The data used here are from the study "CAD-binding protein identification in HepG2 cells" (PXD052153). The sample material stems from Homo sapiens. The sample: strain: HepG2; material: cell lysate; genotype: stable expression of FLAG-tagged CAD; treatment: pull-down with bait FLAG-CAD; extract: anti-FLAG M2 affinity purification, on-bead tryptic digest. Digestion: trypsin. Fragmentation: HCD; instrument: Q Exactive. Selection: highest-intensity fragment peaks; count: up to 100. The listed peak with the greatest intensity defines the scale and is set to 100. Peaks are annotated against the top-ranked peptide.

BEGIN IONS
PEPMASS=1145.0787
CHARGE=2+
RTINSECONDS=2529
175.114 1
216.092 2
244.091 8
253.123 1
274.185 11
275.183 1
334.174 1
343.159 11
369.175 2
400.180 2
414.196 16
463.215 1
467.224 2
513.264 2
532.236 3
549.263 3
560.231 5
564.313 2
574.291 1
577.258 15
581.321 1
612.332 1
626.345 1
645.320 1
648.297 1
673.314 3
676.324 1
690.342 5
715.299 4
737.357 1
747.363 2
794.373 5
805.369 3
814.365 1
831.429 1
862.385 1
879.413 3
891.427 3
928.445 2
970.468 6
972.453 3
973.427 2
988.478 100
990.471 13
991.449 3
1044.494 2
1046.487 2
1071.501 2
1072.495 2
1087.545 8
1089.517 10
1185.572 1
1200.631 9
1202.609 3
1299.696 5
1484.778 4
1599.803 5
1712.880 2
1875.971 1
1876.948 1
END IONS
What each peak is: 244.09 b2+; 274.19 y2+; 334.17 int. VAY; 343.16 b3+; 400.18 int. DGQV; 414.20 b4+; 463.22 int. AYID; 549.26 a5+; 574.29 y5+; 577.26 b5+; 690.34 b6+; 737.36 y6+; 794.37 y7+; 805.37 b7+; 862.39 b8+; 891.43 y8+; 970.47 y9-H2O+; 973.43 b9-NH3+; 988.48 y9+; 1071.50 b10-H2O+; 1072.50 b10-NH3+; 1087.55 y10+; 1089.52 b10+; 1185.57 b11-NH3+; 1200.63 y11+; 1299.70 y12+; 1484.78 y14+; 1599.80 y15+; 1712.88 y16+
Likeliest peptide: GE(+57.02)VAYIDGQVLVPPGYGQDVR
Reliability: 0.35
Competing matches: (+57.02)-GEVAYIDGQVLVPPGYGQDVR, probability 0.30
Same sequence; the site is what is uncertain.
Precursor neutral mass: 2288.143 Da